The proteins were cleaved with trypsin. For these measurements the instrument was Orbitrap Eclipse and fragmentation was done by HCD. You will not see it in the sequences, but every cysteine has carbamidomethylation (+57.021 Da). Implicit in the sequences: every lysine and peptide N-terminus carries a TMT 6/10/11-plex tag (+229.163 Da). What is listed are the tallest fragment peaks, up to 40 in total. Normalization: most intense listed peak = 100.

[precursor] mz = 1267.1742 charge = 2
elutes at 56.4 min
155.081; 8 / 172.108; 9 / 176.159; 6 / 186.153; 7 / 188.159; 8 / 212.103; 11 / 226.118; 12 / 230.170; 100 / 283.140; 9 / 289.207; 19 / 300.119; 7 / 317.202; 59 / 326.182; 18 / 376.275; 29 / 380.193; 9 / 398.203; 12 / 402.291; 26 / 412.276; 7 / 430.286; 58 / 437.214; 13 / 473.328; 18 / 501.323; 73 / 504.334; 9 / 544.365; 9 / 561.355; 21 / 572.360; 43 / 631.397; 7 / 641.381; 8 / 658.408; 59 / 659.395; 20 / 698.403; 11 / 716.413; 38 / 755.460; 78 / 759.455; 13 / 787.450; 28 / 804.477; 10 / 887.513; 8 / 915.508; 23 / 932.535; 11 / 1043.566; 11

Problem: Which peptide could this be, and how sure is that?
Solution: SLAASGAQQPDSPGGPQPPGQK
Match confidence: 99%

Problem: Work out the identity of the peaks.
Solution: internal-PG 155.081 | internal-PGG 212.103 | internal-QP 226.118 | whole tag 230.170 | internal-GPQ 283.140 | a1 289.207 | internal-PDS 300.119 | b1 317.202 | y1 376.275 | internal-GPQP 380.193 | a2 402.291 | b2-H2O 412.276 | b2 430.286 | internal-PGGPQ 437.214 | a3 473.328 | b3 501.323 | y2 504.334 | a4 544.365 | y3 561.355 | b4 572.360 | a5 631.397 | b5-H2O 641.381 | y4 658.408 | b5 659.395 | b6-H2O 698.403 | b6 716.413 | y5 755.460 | a7 759.455 | b7 787.450 | a8 887.513 | b8 915.508 | b9 1043.566